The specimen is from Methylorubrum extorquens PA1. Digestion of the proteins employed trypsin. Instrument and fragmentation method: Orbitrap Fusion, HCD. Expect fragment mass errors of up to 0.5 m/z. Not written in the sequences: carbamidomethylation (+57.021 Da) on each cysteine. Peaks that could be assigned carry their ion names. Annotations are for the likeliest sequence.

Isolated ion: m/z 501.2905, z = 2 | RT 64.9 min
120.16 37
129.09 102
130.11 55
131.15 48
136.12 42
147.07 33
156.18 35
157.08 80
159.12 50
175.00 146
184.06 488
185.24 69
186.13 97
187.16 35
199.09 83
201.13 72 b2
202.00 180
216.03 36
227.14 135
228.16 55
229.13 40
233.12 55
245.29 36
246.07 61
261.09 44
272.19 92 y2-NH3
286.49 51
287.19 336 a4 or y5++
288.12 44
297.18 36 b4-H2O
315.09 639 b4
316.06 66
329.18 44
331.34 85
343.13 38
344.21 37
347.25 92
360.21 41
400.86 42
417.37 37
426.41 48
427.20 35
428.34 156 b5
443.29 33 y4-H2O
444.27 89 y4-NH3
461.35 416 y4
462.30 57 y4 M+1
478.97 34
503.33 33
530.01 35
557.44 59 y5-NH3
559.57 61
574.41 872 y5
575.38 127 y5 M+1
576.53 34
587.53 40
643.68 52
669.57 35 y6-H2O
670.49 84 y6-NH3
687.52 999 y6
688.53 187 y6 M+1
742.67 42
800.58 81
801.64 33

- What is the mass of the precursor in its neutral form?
  1000.566 Da, found by subtracting 1.00728 from the m/z and multiplying the difference by 2.

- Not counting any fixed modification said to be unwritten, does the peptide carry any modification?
  Nope.

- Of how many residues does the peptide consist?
  Residue count: 10.

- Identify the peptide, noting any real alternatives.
  SIGGLIATNR
Reliability: 95%

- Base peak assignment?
  At m/z 687.52: y6, corresponding to the last 6 residues (LIATNR), charge 1+.

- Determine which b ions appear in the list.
  b2, b4 and b5.